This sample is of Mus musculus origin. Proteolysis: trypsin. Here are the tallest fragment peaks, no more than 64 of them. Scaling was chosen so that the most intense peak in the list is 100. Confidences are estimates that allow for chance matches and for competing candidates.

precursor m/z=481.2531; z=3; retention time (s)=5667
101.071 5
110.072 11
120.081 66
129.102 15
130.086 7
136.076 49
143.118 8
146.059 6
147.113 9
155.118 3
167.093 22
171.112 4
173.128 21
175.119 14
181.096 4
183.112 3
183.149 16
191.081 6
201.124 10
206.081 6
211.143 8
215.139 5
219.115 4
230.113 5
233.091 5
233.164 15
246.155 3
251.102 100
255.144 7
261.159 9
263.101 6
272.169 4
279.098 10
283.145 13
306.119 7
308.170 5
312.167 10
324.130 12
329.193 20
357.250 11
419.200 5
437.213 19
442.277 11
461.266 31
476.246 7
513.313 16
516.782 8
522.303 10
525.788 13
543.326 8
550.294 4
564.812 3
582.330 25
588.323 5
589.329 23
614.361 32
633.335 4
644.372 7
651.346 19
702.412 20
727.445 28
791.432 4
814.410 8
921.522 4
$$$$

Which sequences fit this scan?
{"DYLEH[Carbamidomethyl]ITAIGPR": 0.90}

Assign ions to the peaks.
[(251.102, "a2"), (136.076, "Y immonium"), (614.361, "y6"), (461.266, "y8^2"), (727.445, "y7"), (582.330, "y10^2"), (329.193, "y3"), (437.213, "internal LEH[Carbamidomethyl]"), (513.313, "y5"), (175.119, "y1"), (525.788, "y9^2"), (324.130, "internal EH[Carbamidomethyl]"), (110.072, "H immonium"), (442.277, "y4"), (279.098, "b2"), (312.167, "y3-NH3"), (516.782, "y9-H2O^2"), (143.118, "internal IG-CO"), (306.119, "internal EH[Carbamidomethyl]-H2O"), (255.144, "y2-NH3"), (308.170, "internal H[Carbamidomethyl]I"), (215.139, "internal IT"), (921.522, "y8"), (550.294, "internal LEH[Carbamidomethyl]I"), (272.169, "y2"), (171.112, "internal IG")]

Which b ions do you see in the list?
b2.

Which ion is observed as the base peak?
The ion at m/z 251.102 is a2, corresponding to the first 2 residues (DY), charge 1+, minus CO.

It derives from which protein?
Endoplasmic reticulum metallopeptidase 1 (Ermp1, Q3UVK0), residues 108 to 119.